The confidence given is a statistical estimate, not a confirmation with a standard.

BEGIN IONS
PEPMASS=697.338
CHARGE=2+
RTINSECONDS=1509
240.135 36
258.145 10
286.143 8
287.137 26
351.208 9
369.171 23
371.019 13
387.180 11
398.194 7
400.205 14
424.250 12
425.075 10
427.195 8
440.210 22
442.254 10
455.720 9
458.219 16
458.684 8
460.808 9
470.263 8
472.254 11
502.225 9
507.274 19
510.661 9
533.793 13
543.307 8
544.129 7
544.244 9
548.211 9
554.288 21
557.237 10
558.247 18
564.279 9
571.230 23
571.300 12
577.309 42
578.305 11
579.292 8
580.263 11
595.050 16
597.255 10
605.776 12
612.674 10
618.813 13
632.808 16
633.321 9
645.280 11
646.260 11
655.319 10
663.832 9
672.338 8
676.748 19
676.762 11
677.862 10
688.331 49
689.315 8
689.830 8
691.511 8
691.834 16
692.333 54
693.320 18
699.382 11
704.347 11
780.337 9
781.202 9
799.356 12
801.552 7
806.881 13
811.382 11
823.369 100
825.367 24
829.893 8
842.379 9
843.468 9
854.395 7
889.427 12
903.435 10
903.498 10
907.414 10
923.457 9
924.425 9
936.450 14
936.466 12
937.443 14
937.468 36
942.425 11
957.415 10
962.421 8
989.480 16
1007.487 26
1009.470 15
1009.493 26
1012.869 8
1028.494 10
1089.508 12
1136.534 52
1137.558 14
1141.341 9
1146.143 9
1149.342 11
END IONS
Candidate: EKEAIMDAVMTR
Est. probability: 0.99
Next best: none found
Modifications: none; Formula: C57H100N16O20S2; Intensity explained: 37%; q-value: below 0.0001; Precursor neutral mass: 1392.661 Da; Order taken from the database: A8-R12
Fragment matches: {"240.135": "b2-18", "258.145": "b2", "369.171": "b3-18", "387.180": "b3", "440.210": "b4-18", "458.219": "b4", "543.307": "a5", "554.288": "b5-17", "571.300": "b5", "577.309": "y5", "632.808": "y11^2", "688.331": "p-18^2", "692.333": "y6", "799.356": "b7-18", "823.369": "y7", "936.466": "y8", "989.480": "y9-18", "1007.487": "y9", "1136.534": "y10"}

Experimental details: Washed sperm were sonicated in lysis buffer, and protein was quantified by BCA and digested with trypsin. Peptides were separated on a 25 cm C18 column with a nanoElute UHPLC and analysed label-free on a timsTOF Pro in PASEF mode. Protease used: trypsin. The experiment used timsTOF Pro as its mass spectrometer.